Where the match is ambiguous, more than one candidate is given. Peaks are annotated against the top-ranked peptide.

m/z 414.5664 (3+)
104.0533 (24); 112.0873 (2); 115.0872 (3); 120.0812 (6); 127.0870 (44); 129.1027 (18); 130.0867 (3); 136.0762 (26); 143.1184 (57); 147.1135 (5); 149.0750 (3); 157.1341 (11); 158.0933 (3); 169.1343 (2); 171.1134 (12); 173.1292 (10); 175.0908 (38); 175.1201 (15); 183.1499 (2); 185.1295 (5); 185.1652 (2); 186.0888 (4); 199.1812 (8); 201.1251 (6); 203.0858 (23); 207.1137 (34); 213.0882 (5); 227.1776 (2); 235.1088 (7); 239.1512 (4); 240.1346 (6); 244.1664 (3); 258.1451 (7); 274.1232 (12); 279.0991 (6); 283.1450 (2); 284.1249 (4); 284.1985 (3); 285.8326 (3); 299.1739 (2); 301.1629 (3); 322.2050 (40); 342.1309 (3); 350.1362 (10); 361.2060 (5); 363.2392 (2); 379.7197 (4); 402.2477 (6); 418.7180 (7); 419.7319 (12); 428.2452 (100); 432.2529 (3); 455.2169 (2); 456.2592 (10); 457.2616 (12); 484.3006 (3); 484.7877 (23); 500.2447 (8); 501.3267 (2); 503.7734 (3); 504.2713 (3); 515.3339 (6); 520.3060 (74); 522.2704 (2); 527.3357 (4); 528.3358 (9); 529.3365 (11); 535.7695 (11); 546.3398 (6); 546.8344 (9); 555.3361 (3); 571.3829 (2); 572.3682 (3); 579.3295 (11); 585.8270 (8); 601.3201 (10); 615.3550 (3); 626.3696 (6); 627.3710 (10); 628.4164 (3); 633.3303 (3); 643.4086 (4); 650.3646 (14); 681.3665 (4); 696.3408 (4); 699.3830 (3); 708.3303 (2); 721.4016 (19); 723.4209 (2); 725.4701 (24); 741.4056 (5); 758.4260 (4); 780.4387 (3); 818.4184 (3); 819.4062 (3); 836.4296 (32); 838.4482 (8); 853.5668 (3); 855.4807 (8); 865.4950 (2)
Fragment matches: 175.1201 [y1 +R], 501.3267 [y4 +AVR], 572.3682 [y5 +A], 643.4086 [y6 +A], 322.2050 [y6^2], 758.4260 [y7 +D], 379.7197 [y7^2], 855.4807 [y8 +P], 428.2452 [y8^2], 484.7877 [y9^2 +L], 520.3060 [y10^2 +A], 585.8270 [y11^2 +M], 203.0858 [b2 +AM], 274.1232 [b3 +A], 158.0933 [y1-NH3], 484.3006 [y4-NH3], 555.3361 [y5-NH3], 626.3696 [y6-NH3], 741.4056 [y7-NH3], 419.7319 [y8-NH3^2], 175.0908 [a2], 143.1184 [internal-AV-CO], 157.1341 [internal-AL-CO], 171.1134 [internal-AV], 185.1295 [internal-AL], 213.0882 [internal-PD], 284.1249 [internal-PDA], 104.0533 [immonium M], 112.0873 [immonium R-NH3]
Rank 1: AMALPDAAAVRR [confident, 99%]
Mods: none; Elemental formula: C52H92N18O15S; Precursor mass error: +5.1 ppm; Share of listed intensity explained: 49%; Bonds covered: 9 of 11; Protein match: Multiphosphoryl transfer protein, putative (DVU_0981, Q72DE8)

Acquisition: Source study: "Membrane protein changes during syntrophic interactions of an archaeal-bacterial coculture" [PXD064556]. Species in the dataset: Nitratidesulfovibrio vulgaris str. Hildenborough and Methanococcus maripaludis S2. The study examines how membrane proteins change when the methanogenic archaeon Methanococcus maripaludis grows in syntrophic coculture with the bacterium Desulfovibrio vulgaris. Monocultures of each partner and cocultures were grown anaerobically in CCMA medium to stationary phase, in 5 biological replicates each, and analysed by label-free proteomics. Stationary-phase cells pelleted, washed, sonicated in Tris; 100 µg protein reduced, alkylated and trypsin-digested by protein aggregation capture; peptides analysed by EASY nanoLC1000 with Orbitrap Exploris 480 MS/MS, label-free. Conditions of this sample: material: whole cells; medium: CCMA medium, anaerobic, 37 °C; time: stationary phase. Proteins were proteolysed with trypsin. Mass spectrometer: Orbitrap Exploris 480. Fragmentation method: HCD.